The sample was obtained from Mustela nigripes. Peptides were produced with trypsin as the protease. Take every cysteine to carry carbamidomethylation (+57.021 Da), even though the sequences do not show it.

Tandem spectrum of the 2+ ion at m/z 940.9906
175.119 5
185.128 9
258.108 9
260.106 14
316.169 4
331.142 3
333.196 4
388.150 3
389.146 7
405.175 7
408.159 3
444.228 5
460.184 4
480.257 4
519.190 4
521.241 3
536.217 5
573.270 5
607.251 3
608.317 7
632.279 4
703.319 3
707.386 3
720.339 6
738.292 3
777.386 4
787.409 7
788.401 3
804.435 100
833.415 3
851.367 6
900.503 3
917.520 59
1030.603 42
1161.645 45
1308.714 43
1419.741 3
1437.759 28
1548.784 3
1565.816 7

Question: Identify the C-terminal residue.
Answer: The residue is arginine (R).

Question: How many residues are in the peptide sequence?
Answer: 17 residues.

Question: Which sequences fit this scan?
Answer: LAMQEFMILPVGAASFR
How sure: confident, 99%

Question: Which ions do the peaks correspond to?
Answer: 175.12 [y1] | 185.13 [b2] | 258.11 [int QE] | 260.11 [int MQ] | 316.17 [b3] | 331.14 [int AMQ] | 389.15 [int MQE] | 405.18 [int QEF] | 408.16 [int EFM] | 444.23 [b4] | 460.18 [int AMQE] | 480.26 [y4] | 521.24 [int EFMI] | 536.22 [int MQEF] | 573.27 [b5] | 608.32 [y6] | 703.32 [b6-NH3] | 707.39 [y7] | 720.34 [b6] | 787.41 [y8-NH3] | 804.44 [y8] | 917.52 [y9] | 1030.60 [y10] | 1161.65 [y11] | 1308.71 [y12] | 1419.74 [y13-H2O] | 1437.76 [y13] | 1548.78 [y14-NH3] | 1565.82 [y14]

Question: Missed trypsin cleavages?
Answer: Count: 0.

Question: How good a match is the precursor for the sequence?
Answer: The deviation from the calculated m/z of 940.9917 is -1.2 ppm.

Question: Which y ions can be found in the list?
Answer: y1, y4, y6, y7, y8, y9, y10, y11, y12, y13 and y14.